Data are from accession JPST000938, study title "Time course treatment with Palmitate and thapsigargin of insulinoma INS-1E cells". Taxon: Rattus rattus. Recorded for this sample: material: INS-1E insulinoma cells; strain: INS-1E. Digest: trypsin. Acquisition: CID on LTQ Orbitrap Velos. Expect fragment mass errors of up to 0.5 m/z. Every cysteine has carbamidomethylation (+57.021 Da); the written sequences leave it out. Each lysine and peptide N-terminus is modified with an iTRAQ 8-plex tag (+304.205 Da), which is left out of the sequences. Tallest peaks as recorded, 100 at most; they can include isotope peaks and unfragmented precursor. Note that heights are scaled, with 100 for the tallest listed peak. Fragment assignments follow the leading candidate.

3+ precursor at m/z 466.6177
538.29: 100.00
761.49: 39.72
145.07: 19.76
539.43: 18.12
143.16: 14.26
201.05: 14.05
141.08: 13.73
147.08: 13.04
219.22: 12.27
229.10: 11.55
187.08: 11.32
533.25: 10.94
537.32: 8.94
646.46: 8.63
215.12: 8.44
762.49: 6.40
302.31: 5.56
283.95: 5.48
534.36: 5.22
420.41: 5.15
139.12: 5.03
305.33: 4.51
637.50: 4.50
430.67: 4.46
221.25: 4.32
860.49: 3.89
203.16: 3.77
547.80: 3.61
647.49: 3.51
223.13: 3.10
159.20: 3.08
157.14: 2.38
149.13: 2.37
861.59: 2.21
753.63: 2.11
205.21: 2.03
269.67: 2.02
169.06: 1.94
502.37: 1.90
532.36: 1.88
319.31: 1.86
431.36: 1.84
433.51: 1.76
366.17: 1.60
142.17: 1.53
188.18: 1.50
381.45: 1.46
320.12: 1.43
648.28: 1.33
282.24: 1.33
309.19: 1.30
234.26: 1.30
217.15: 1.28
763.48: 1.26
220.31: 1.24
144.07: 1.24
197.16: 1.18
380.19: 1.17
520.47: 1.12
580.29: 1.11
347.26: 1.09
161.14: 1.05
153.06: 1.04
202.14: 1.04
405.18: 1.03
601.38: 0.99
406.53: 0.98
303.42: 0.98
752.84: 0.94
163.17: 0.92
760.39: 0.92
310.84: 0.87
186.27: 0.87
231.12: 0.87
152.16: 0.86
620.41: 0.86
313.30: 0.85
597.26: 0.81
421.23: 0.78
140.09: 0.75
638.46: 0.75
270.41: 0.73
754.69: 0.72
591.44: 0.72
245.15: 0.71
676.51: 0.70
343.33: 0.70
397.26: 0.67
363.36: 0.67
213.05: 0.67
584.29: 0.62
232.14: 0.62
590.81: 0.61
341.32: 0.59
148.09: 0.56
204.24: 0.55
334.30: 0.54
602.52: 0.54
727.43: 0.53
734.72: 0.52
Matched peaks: 538.29 is y2 +SK, 637.50 is y3 +V, 420.41 is b1 +D, 533.25 is b2 +L, 646.46 is b3 +L, 761.49 is b4 +D, 860.49 is b5 +V, 421.23 is b1 13C, 534.36 is b2 13C, 539.43 is y2 13C, 638.46 is y3 13C, 647.49 is b3 13C, 762.49 is b4 13C, 861.59 is b5 13C
Peptide candidates:
1) DLLDVSK [highly likely]
2) LDDLVSK [less likely]
Different peptides fit this precursor.
PTMs: only the fixed ones | Molecular formula: C48[13C]14H108N14[15N]2O19 | Precursor error: -5.3 ppm | Bond coverage: 5 of 6 | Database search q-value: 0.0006